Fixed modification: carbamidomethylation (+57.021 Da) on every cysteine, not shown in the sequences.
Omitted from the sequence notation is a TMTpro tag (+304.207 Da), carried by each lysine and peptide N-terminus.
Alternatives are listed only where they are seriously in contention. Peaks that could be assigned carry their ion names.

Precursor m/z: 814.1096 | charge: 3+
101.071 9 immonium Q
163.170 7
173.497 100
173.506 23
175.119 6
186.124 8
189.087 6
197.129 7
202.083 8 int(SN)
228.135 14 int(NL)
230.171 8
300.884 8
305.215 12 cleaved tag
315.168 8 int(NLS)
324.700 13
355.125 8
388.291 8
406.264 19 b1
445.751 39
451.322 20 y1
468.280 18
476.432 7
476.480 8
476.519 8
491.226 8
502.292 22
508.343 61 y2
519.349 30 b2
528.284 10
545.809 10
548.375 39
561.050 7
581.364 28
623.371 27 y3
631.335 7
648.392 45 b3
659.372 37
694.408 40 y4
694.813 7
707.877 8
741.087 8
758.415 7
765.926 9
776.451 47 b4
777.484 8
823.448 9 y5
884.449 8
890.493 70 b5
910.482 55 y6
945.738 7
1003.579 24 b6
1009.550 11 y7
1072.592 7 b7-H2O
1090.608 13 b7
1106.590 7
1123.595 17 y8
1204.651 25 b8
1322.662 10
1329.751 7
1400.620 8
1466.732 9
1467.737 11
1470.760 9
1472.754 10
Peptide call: TIEQNLSNINVSEADGK 99%
Modified residues: only the fixed ones
Matched intensity: 49%
Backbone bonds with an ion: 16 of 16
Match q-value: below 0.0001
Source protein: Condensin complex subunit 2 (Ncaph, Q8C156)
Residues: 216-232
Organism: Mus musculus

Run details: The sample was prepared from Mus musculus. The peptides come from proteins digested with trypsin. Peptides were fragmented with HCD and the spectra were recorded on Orbitrap Fusion.